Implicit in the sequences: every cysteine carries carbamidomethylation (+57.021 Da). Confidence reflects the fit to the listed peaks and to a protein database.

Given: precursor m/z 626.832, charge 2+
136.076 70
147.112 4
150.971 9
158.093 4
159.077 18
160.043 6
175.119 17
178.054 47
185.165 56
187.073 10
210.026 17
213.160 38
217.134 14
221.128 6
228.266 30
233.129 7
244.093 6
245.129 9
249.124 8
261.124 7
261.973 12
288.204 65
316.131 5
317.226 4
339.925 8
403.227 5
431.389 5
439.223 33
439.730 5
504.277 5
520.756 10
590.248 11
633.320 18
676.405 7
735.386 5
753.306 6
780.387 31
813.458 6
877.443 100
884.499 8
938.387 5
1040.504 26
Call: LVYPFETDIR (99%)
Modifications: none
Chemical formula: C59H89N13O17
Theoretical neutral mass: 1251.6499 Da
Matched intensity: 69%
Backbone bonds with an ion: 8 of 9
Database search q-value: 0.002
Precursor neutral mass: 1251.649 Da
Cleavage: one end was not made by the enzyme
What each peak is: 175.119 [y1] | 288.204 [y2] | 403.227 [y3] | 504.277 [y4] | 633.320 [y5] | 780.387 [y6] | 877.443 [y7] | 439.223 [y7²⁺] | 1040.504 [y8] | 520.756 [y8²⁺] | 213.160 [b2] | 158.093 [y1-NH3] | 185.165 [a2] | 217.134 [int PF-CO] | 233.129 [int YP-CO] | 245.129 [int PF] | 261.124 [int YP] | 590.248 [int PFETD] | 136.076 [imm. Y]

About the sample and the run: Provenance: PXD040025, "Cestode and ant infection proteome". In terms of species, the sample is from Temnothorax nylanderi. Digestion enzyme: trypsin. Instrument and fragmentation method: Q Exactive HF, HCD.